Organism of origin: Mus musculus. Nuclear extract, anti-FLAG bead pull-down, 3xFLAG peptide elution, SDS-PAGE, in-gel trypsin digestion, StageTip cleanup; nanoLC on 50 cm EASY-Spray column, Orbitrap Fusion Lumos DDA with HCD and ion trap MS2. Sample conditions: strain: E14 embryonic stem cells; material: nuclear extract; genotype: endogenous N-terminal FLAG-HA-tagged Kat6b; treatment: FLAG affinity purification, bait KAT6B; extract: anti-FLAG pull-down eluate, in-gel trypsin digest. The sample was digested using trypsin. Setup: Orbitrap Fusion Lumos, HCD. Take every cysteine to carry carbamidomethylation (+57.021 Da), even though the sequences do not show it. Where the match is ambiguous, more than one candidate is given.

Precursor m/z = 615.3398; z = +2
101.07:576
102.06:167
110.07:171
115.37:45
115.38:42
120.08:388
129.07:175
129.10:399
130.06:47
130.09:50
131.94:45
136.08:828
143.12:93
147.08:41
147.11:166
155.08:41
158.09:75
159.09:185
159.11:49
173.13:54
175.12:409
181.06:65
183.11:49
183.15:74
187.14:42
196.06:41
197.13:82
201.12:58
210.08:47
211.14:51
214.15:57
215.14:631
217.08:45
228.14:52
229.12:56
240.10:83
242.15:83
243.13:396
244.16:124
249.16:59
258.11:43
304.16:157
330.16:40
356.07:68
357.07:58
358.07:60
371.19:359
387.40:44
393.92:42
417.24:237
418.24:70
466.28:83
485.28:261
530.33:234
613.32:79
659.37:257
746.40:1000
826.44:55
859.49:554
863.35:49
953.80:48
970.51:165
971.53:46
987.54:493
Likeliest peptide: LEQLSEIIER, 0.99
Modified residues: none; Molecular formula: C53H92N14O19; Monoisotopic mass: 1228.6663 Da; Bonds covered: 8 of 9; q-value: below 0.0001; Measured neutral mass: 1228.665 Da
Identified fragments:
101.07:576 = immonium Q
102.06:167 = immonium E
110.07:171 = ?
115.37:45 = ?
115.38:42 = ?
120.08:388 = ?
129.07:175 = ?
129.10:399 = ?
130.06:47 = ?
130.09:50 = ?
131.94:45 = ?
136.08:828 = ?
143.12:93 = ?
147.08:41 = ?
147.11:166 = ?
155.08:41 = ?
158.09:75 = y1-17
159.09:185 = ?
159.11:49 = ?
173.13:54 = LS-28 internal
175.12:409 = y1
181.06:65 = ?
183.11:49 = LS-18 internal
183.15:74 = ?
187.14:42 = ?
196.06:41 = ?
197.13:82 = ?
201.12:58 = LS internal
210.08:47 = ?
211.14:51 = ?
214.15:57 = QL-28 internal
215.14:631 = a2
217.08:45 = SE internal
228.14:52 = ?
229.12:56 = ?
240.10:83 = EQ-18 internal
242.15:83 = QL internal
243.13:396 = b2
244.16:124 = ?
249.16:59 = ?
258.11:43 = EQ internal
304.16:157 = y2
330.16:40 = LSE internal
356.07:68 = ?
357.07:58 = ?
358.07:60 = ?
371.19:359 = b3
387.40:44 = ?
393.92:42 = ?
417.24:237 = y3
418.24:70 = ?
466.28:83 = ?
485.28:261 = y8-18^2
530.33:234 = y4
613.32:79 = ?
659.37:257 = y5
746.40:1000 = y6
826.44:55 = ?
859.49:554 = y7
863.35:49 = ?
953.80:48 = ?
970.51:165 = ?
971.53:46 = ?
987.54:493 = y8